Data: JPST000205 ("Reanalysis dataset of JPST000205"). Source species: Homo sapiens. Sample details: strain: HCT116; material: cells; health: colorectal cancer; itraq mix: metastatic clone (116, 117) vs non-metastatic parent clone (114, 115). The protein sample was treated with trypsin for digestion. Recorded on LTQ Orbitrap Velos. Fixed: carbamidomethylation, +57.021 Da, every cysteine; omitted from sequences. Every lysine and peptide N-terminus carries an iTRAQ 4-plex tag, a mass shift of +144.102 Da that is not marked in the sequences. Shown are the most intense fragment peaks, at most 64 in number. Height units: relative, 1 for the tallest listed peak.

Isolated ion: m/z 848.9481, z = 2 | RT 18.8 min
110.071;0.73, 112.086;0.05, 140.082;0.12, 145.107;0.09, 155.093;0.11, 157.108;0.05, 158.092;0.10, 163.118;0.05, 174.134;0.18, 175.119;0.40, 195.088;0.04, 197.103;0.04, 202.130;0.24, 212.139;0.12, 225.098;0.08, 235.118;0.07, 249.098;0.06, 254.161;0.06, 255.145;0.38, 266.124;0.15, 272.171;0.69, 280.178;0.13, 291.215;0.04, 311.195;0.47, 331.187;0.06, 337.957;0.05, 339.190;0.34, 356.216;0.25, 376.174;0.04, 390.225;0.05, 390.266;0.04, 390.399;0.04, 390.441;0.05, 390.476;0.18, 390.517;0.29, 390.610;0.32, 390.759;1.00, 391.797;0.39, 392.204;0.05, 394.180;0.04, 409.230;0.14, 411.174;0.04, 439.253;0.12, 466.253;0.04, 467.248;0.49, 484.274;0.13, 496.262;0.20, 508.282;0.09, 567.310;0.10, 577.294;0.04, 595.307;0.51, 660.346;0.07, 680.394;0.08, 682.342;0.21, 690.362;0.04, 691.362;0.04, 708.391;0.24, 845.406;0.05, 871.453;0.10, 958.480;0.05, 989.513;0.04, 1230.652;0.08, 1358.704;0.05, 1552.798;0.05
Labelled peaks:
175.12 → y(1)
272.17 → y(2)
989.51 → y(7)
1230.65 → y(9)
1358.70 → y(10)
339.19 → b(2)
467.25 → b(3)
595.31 → b(4)
708.39 → b(5)
157.11 → y(1)-H2O
158.09 → y(1)-NH3
254.16 → y(2)-H2O
255.15 → y(2)-NH3
577.29 → b(4)-H2O
691.36 → b(5)-NH3
311.20 → a(2)
439.25 → a(3)
567.31 → a(4)
680.39 → a(5)
110.07 → imm. H
112.09 → imm. R-NH3
Proposed peptides:
1. HGQQLCKMPGPR: 0.50
2. HGQQCLKMPGPR: 0.25
Observed mass: 1695.882 Da